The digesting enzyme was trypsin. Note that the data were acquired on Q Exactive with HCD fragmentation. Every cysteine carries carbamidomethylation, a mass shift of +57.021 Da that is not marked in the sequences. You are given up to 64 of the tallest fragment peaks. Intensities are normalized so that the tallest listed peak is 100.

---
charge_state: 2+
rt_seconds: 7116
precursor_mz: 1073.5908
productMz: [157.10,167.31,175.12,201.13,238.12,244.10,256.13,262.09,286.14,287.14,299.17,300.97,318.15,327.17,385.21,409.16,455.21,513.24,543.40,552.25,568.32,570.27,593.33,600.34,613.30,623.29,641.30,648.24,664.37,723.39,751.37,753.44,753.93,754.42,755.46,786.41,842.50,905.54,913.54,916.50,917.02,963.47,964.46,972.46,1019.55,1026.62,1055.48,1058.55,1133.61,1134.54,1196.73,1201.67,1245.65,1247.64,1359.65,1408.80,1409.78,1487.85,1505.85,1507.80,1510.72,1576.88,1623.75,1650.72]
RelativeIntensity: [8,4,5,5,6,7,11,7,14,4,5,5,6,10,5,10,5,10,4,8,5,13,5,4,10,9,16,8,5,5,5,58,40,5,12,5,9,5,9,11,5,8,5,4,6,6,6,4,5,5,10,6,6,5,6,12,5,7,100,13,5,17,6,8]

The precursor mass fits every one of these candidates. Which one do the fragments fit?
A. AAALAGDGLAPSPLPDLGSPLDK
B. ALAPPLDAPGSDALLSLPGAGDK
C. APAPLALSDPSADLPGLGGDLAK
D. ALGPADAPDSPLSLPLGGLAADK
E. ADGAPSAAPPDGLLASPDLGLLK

Answer: E
Matched b and y ions per candidate: 1 for A, 0 for B, 0 for C, 0 for D and 13 for E.

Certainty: confident
Fragment assignments: b3 (244.10), internal DGL (286.14), y5 (543.40), b7-H2O (552.25), internal PPDGLL (593.33), b8-H2O (623.29), b8 (641.30), y15^2 (753.44), y7 (755.46), y8 (842.50), y9 (913.54), y19^2 (916.50), y10 (1026.62), y12 (1196.73), y14 (1408.80), y15-H2O (1487.85), y15 (1505.85), y16 (1576.88)